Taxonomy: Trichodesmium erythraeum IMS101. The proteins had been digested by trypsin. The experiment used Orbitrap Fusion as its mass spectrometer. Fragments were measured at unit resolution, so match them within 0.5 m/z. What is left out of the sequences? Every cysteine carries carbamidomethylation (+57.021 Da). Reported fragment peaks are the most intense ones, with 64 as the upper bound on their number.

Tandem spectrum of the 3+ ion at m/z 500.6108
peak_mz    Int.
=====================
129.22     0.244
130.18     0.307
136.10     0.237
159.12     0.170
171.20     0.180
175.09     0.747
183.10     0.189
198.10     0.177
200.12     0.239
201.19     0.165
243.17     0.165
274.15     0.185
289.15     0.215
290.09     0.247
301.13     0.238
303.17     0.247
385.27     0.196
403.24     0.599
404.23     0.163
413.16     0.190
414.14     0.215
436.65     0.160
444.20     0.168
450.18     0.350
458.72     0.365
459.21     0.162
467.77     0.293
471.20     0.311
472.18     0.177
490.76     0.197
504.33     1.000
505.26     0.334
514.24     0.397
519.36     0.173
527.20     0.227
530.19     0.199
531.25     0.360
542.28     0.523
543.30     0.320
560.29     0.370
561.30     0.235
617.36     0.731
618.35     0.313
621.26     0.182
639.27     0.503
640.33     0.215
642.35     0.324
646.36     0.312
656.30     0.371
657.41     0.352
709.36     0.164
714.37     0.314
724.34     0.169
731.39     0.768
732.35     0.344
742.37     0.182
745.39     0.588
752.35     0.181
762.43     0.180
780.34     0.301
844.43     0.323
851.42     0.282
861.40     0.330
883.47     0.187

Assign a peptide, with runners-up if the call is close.
- KNDLANINLTLDR (0.99)

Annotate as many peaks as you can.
{"175.09": "y1", "243.17": "b2", "290.09": "y2", "385.27": "b7++ or y3-H2O", "403.24": "y3", "404.23": "y3 13C", "471.20": "b4", "504.33": "y4", "505.26": "y4 13C", "542.28": "b5", "617.36": "y5", "618.35": "y5 13C", "656.30": "b6", "731.39": "y6", "732.35": "y6 13C", "844.43": "y7", "883.47": "b8"}

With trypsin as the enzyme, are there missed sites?
1 missed: after K1.

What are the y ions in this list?
y1, y2, y3, y4, y5, y6 and y7.

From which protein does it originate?
Uncharacterized protein (Tery_3476, Q10YV8), residues 205 to 217.